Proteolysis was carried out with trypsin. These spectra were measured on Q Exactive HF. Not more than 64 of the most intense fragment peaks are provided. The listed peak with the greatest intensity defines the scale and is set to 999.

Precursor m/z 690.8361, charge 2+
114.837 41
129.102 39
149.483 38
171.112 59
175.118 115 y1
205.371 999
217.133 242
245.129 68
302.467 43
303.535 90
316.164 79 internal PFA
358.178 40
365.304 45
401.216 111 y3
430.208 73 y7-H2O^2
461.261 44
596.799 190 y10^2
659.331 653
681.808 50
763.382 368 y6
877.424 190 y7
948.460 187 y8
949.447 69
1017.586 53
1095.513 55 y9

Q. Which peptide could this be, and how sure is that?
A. TSPFANPQHPER
ID confidence: 99%

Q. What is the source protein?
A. Small ribosomal subunit protein uS4 (rps4, P61993), residues 157 to 168.